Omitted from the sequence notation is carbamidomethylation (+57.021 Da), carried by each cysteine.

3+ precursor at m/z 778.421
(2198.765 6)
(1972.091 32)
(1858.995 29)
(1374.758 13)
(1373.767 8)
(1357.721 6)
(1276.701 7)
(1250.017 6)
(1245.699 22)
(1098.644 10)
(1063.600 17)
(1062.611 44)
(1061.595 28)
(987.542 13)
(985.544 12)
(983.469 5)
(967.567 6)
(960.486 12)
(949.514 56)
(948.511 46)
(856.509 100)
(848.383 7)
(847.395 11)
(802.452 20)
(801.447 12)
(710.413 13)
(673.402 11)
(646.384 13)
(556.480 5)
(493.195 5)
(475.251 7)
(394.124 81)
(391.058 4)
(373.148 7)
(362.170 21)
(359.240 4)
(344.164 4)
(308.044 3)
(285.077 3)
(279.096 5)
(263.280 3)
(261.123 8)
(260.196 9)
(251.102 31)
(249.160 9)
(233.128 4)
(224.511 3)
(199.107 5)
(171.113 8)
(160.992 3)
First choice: TPYIADWIQFLEPIKEELK (0.99)
Formula: C112H169N23O31
Calculated mass: 2332.2355 Da
Intensity explained: 43%
Bonds covered: 11 of 18
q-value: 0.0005
Order not fixed by the main ion series: T1-P2, A5-W7, P13-I14, K15-E17, L18-K19
Labelled peaks:
171.113  a2
199.107  b2
260.196  y2
344.164  b3-18
362.170  b3
373.148  int ADW
475.251  b4
646.384  y5
710.413  int PIKEEL
847.395  b7
856.509  y7
960.486  b8
967.567  y8-18
985.544  y8
1098.644  y9
1245.699  y10
1373.767  y11
1374.758  y11 isotope
1858.995  y15
1972.091  y16

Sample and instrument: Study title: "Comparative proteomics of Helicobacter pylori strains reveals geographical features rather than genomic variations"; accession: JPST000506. Conditions of this sample: organism: Helicobacter pylori. The protein sample was treated with trypsin for digestion.